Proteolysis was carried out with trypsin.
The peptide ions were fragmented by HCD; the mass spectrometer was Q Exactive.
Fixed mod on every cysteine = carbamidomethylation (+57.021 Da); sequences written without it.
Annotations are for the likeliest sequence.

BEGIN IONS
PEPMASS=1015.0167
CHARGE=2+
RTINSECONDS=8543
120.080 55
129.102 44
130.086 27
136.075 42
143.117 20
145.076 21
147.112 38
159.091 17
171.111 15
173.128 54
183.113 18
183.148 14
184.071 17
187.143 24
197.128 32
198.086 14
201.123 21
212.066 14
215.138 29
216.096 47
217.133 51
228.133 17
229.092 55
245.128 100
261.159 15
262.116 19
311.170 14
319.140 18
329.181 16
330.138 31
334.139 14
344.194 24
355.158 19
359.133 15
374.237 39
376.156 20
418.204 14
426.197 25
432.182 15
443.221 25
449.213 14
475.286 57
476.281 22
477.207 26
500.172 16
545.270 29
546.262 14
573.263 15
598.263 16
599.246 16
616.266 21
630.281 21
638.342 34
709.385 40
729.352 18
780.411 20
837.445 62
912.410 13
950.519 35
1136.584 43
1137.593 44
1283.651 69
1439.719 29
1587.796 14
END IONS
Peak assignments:
147.112: y1
374.237: y4
475.286: y5
638.342: y6
709.385: y7
780.411: y8
837.445: y9
950.519: y10
1136.584: y12
1283.651: y13
1439.719: y15
215.138: b2
329.181: b3
443.221: b4
129.102: y1-H2O
130.086: y1-NH3
197.128: b2-H2O
311.170: b3-H2O
426.197: b4-NH3
573.263: b5-NH3
630.281: b6-NH3
729.352: b7-NH3
187.143: a2
143.117: int IG-CO
171.111: int IG
198.086: int TN-H2O
216.096: int TN
228.133: int GGL
229.092: int NN
262.116: int NF
319.140: int NFG
330.138: int TNN
334.139: int FGE
376.156: int NNF
418.204: int NFGV
477.207: int TNNF
120.080: Imm-F
136.075: Imm-Y
1137.593: y12 13C
Interpretation: ITNNFGVFGEIGAAYTGGLK - almost certain, 99%
Molecular formula: C93H141N23O28
Share of listed intensity explained: 67%
Bond coverage: 14 of 19
Neutral mass: 2028.019 Da
Peptide ends: one end was not made by the enzyme
Residues whose order the peaks leave open: I1-T2, G6-V7, G9-E10, G17-L19